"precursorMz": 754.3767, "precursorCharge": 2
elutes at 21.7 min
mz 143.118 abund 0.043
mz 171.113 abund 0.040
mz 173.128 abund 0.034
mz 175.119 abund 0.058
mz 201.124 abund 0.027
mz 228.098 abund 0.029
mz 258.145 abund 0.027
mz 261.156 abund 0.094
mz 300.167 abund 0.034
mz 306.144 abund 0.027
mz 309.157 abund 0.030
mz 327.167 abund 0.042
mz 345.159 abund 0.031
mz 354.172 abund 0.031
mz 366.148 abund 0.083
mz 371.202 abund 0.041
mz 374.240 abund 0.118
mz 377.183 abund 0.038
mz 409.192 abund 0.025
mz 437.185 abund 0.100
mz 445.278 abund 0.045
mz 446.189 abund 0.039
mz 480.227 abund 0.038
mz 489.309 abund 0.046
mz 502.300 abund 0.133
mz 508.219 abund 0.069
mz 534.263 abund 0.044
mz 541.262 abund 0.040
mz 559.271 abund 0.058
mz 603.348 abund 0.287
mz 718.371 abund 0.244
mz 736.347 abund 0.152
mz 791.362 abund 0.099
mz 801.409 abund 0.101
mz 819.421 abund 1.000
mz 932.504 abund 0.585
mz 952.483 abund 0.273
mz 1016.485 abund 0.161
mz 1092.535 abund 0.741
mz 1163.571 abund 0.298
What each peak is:
261.16: y3
374.24: y4
445.28: y5
502.30: y6
603.35: y7
718.37: y8
819.42: y9
932.50: y10
1092.54: y11
1163.57: y12
171.11: b2
258.15: b3
801.41: y9-H2O
327.17: b4-H2O
143.12: a2
173.13: internal LS-CO
201.12: internal LS
345.16: internal AC(+57.02)I
Sequence: GLSSAC(+57.02)ITDTGALGGK
Probability correct: 99%
Alternatives: none found
PTMs: carbamidomethylation on C6
Molecular formula: C61H106N18O24S
Precursor mass error: +2.7 ppm
Intensity explained: 72%
Bonds covered: 12 of 15
Protein match: Inosine-5'-monophosphate dehydrogenase (PPAR00522_LOCUS1861, A0A7S0UKQ8)
Neutral mass: 1506.739 Da
Order not shown by the fragments: G1-L2, G14-K16

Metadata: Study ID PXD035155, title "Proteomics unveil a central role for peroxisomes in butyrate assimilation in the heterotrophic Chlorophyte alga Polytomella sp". The sample derives from Polytomella sp. SAG 198.80. Conditions of this sample: strain: SAG 198.80; material: cells; medium: HBP medium with butyrate (1 gC/L); time: exponential growth phase. Cleaved with trypsin. MS used: Q Exactive HF.